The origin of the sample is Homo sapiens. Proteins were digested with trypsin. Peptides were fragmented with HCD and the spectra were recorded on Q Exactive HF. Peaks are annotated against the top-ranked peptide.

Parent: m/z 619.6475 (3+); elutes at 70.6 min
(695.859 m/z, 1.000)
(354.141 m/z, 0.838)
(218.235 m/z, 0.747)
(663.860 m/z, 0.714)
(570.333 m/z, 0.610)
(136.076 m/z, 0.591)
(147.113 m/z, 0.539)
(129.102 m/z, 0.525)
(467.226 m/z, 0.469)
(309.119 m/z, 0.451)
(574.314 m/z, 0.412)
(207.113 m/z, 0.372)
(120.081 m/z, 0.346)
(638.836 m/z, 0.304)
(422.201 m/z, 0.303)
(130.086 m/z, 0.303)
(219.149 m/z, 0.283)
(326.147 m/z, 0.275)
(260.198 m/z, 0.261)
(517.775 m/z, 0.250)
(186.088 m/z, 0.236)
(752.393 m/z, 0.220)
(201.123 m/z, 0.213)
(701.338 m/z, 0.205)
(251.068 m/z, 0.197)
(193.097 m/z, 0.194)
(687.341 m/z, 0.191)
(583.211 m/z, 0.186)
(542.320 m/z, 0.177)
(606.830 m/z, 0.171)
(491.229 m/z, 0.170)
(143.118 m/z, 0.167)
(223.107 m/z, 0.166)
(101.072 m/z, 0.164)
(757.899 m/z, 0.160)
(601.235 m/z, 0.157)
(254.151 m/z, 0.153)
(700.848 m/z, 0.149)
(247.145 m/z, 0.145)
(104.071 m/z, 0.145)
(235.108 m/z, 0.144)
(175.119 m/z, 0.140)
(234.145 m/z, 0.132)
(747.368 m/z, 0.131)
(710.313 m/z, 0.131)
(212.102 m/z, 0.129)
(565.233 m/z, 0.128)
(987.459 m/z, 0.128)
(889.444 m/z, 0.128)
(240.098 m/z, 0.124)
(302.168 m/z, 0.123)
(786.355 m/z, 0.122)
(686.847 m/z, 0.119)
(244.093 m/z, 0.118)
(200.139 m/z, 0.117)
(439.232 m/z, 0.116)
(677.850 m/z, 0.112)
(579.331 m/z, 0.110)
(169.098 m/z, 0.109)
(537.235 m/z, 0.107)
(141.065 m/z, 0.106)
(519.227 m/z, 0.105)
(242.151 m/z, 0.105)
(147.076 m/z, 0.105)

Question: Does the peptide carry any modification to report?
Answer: Modified: yes (cyclisation to pyroglutamate on the N-terminus and oxidation on M11).

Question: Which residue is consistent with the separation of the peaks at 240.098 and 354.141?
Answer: gap=114.043; residue=asparagine (N); residue mass=114.043

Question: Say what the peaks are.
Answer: 695.859 -> y12^2 | 354.141 -> b4 | 663.860 -> y12-CH4SO^2 | 147.113 -> y1 | 129.102 -> y1-H2O | 467.226 -> b5 | 574.314 -> y10^2 | 638.836 -> y11^2 | 130.086 -> y1-NH3 | 326.147 -> a4 | 260.198 -> y2 | 517.775 -> y9^2 | 752.393 -> y13^2 | 687.341 -> y12-NH3^2 | 542.320 -> y10-CH4SO^2 | 101.072 -> Imm-Q | 710.313 -> b7 | 212.102 -> a3 | 240.098 -> b3 | 686.847 -> y12-H2O^2 | 439.232 -> a5 | 141.065 -> a2

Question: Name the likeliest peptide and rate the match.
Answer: [Gln->pyro-Glu]-QGANINEIRQM[Oxidation]SGAQIK, 0.99

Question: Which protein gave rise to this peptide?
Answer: Poly(rC)-binding protein 1 (PCBP1, Q15365), residues 298 to 314.

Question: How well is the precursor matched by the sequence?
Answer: The deviation from the calculated m/z of 619.6476 is -0.2 ppm.

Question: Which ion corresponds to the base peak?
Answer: The peak at m/z 695.859 comes from y12^2, that is, the last 12 residues (NEIRQMSGAQIK), charge 2+.

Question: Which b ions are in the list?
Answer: b3, b4, b5 and b7.